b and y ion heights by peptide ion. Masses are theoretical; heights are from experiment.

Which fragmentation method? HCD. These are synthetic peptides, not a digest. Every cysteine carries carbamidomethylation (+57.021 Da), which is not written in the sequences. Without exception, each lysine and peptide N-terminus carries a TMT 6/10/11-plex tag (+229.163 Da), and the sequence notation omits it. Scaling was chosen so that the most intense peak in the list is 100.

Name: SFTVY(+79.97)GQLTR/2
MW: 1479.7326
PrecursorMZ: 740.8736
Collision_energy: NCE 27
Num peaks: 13
175.119 100 y1
276.167 51 y2
317.202 71 b1
464.271 80 b2
565.318 41 b3
574.331 20 y5
664.387 48 b4
916.429 20 y7
1017.477 86 y8
1092.496 57 b7
1164.545 55 y9
1205.581 49 b8
1306.628 32 b9

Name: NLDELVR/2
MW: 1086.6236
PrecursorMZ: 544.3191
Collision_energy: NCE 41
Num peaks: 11
175.119 90 y1
274.187 7 y2
344.213 27 b1
387.271 23 y3
457.297 17 b2
516.314 63 y4
572.324 78 b3
631.341 9 y5
701.367 100 b4
744.425 8 y6
814.451 36 b5

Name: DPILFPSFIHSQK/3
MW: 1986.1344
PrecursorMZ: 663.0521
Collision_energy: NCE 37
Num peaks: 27
345.197 38 b1
364.716 36 y4(2+)
376.276 30 y1
421.258 4 y5(2+)
442.250 6 b2
494.793 2 y6(2+)
504.334 31 y2
538.309 2 y7(2+)
555.334 33 b3
586.835 12 y8(2+)
591.366 100 y3
660.369 3 y9(2+)
668.418 82 b4
698.895 3 b10(2+)
728.425 62 y4
742.411 2 b11(2+)
815.486 78 b5
821.980 2 y12(2+)
841.509 11 y5
912.539 2 b6
988.578 4 y6
999.571 14 b7
1075.610 5 y7
1146.640 14 b8
1172.662 14 y8
1259.724 10 b9
1319.731 2 y9

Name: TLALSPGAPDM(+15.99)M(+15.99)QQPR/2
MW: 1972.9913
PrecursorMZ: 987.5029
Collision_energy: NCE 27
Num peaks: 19
272.172 9 y2
331.218 16 b1
400.230 2 y3
444.302 23 b2
515.339 43 b3
628.423 60 b4
630.279 5 y11(2+)
715.455 100 b5
822.360 20 y6
869.529 5 b7
940.567 29 b8
1034.439 13 y8
1105.476 2 y9
1152.646 18 b10
1162.498 3 y10
1259.551 26 y11
1346.583 12 y12
1459.667 4 y13
1530.704 3 y14